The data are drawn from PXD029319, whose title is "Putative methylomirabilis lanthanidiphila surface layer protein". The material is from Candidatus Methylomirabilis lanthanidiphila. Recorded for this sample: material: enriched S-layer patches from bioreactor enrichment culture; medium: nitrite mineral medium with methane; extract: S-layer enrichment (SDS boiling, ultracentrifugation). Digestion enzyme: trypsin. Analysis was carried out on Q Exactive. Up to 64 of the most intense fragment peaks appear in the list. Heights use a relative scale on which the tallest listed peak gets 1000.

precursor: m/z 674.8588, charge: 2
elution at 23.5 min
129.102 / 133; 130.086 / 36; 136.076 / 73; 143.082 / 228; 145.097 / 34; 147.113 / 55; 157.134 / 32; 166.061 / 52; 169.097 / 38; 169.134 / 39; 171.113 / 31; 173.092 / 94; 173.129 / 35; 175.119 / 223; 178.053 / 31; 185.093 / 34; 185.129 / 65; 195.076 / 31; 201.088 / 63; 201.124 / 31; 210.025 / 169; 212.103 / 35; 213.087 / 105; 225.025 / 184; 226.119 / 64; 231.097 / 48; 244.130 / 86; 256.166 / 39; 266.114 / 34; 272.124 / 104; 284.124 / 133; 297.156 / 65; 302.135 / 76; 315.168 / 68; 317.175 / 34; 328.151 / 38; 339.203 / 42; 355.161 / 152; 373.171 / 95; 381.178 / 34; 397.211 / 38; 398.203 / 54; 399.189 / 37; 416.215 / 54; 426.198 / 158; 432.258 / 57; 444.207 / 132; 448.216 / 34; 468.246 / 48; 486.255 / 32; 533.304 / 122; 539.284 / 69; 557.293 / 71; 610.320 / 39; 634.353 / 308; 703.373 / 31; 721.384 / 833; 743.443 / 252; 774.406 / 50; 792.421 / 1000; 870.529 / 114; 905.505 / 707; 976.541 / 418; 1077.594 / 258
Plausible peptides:
  AAETALASTTSGIR (99%)
Calculated mass: 1347.6994 Da | Precursor mass error: +2.7 ppm | Backbone bonds with an ion: 10 of 13 | Protein match: Transcriptional regulator (MELA_02604, A0A564ZLK9) | Location: 20-33 | Neutral mass: 1347.703 Da | Order taken from the database: S11-I13
Assignments: 175.12 is y1, 432.26 is y4, 533.30 is y5, 634.35 is y6, 721.38 is y7, 792.42 is y8, 905.51 is y9, 976.54 is y10, 1077.59 is y11, 143.08 is b2, 272.12 is b3, 373.17 is b4, 444.21 is b5, 557.29 is b6, 703.37 is y7-H2O, 774.41 is y8-H2O, 355.16 is b4-H2O, 426.20 is b5-H2O, 539.28 is b6-H2O, 610.32 is b7-H2O, 244.13 is a3, 416.22 is a5, 145.10 is int. TA-CO, 157.13 is int. AL-CO, 171.11 is int. GI, 173.09 is int. TA, 185.13 is int. AL, 201.09 is int. AE, 213.09 is int. ET-H2O, 231.10 is int. ET, 256.17 is int. ALA, 284.12 is int. AET-H2O, 302.14 is int. AET